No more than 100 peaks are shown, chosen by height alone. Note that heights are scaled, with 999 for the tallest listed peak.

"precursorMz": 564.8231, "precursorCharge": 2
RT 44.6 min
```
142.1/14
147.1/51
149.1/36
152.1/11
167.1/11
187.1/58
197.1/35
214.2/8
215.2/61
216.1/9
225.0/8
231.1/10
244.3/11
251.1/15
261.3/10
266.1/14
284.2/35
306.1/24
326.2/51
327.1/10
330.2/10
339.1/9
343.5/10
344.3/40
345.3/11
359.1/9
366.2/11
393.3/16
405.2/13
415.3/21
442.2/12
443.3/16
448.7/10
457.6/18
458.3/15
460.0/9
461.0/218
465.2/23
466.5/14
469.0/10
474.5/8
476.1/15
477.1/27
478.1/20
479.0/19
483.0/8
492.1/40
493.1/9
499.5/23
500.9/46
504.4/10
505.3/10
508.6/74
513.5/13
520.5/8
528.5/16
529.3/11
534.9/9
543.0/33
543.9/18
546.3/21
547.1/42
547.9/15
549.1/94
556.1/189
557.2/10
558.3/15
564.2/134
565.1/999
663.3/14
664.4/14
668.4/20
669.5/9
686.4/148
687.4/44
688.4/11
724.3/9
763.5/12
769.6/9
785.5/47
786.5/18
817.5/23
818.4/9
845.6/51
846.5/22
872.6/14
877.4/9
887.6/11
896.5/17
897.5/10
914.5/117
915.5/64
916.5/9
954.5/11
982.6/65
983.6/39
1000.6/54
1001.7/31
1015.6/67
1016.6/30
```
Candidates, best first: unidentified

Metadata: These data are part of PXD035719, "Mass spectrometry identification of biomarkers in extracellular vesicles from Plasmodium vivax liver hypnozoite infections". Experimental condition: material: plasma extracellular vesicles. Digestion of the proteins employed trypsin. Instrument: Orbitrap Fusion Lumos (fragmentation by HCD). Fragment tolerance: 0.5 m/z.